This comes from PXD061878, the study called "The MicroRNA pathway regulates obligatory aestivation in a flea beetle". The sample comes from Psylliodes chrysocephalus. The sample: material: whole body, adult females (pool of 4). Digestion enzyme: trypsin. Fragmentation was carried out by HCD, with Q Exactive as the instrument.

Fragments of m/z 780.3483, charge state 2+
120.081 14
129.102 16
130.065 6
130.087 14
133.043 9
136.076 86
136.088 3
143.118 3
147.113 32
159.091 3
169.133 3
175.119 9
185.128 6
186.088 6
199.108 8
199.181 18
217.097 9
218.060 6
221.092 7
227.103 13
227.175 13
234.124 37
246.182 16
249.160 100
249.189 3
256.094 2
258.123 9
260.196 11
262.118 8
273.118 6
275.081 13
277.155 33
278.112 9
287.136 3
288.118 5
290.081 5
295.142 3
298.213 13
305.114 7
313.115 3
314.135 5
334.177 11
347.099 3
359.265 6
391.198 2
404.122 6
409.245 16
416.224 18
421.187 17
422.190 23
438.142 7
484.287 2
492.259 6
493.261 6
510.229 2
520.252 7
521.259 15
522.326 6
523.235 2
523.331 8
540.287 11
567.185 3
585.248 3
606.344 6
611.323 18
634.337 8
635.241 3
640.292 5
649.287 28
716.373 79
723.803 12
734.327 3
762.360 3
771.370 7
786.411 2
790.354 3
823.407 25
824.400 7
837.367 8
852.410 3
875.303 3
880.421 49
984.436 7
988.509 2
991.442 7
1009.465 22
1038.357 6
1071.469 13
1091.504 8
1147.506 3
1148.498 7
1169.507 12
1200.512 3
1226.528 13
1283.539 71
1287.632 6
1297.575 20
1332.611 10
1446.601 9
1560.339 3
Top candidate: IYGGC[Carbamidomethyl]EGPDAMYVK
Conf.: confident
Lower-ranked matches: none close
Monoisotopic mass: 1558.6796 Da | Precursor mass error: +1.6 ppm | Matched intensity: 51% | Backbone bonds with an ion: 12 of 13 | Source protein: Elongin-C (PSYICH_LOCUS12074, A0A9P0CZW4) | Protein positions: 17-30 | Organism: Psylliodes chrysocephalus | Observed mass: 1558.682 Da
Matched peaks:
y1-H2O	129.102
y1-NH3	130.087
immonium C(cam)	133.043
immonium Y	136.076
y1	147.113
internal-GC[Carbamidomethyl]	218.060
internal-YG	221.092
y2	246.182
a2	249.160
internal-GGC[Carbamidomethyl]	275.081
b2	277.155
internal-YGG	278.112
internal-C[Carbamidomethyl]E	290.081
b3	334.177
b4	391.198
internal-GGC[Carbamidomethyl]E	404.122
y3	409.245
internal-YGGC[Carbamidomethyl]	438.142
y4	540.287
y10²⁺	585.248
y5	611.323
y13²⁺	723.803
y7	823.407
y8	880.421
y9-H2O	991.442
y9	1009.465
y10	1169.507
y11	1226.528
y12	1283.539
y13	1446.601